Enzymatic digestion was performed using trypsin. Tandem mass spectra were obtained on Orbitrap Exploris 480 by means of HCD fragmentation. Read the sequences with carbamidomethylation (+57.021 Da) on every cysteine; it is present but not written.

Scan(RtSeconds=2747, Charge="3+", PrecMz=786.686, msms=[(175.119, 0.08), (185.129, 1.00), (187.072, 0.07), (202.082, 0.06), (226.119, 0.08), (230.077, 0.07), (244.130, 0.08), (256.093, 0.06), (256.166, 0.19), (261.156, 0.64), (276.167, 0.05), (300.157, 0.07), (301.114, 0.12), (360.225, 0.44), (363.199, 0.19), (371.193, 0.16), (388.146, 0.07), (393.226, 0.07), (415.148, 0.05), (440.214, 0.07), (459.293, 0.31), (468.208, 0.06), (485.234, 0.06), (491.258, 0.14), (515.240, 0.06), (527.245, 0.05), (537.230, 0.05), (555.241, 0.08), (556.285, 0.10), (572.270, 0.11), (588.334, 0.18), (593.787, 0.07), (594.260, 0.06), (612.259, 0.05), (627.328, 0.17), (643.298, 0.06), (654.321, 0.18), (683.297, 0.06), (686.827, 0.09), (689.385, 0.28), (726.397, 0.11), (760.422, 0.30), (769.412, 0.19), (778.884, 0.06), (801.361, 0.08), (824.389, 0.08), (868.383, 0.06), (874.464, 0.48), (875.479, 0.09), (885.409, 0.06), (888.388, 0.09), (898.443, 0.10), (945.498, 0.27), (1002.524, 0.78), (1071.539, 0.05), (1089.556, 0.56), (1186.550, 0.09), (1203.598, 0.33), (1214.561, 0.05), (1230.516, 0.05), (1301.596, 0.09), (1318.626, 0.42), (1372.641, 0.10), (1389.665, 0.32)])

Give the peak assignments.
175.119	y1
256.166	b3
276.167	y2
363.199	y3
393.226	b4
491.258	y4
556.285	b5
627.328	b6
654.321	y5
726.397	b7
801.361	y6
824.389	y7-CH4SO
888.388	y7
898.443	b9
1230.516	y11

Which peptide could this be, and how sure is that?
GVVHYAVGDTEGGNNSM[+15.9949]YQSTR
Posterior probability: 0.99
Likely also present: ALADNSGANATEVVNK (2+), giving b2 185.129, y2 261.156, y3 360.225, b4 371.193, y4 459.293, b5 485.234, b6 572.270, y5 588.334, y6 689.385, y7 760.422, y8 874.464, b10 885.409, y9 945.498, y10 1002.524, y11 1089.556, y12 1203.598, b13 1214.561, y13 1318.626, y14 1389.665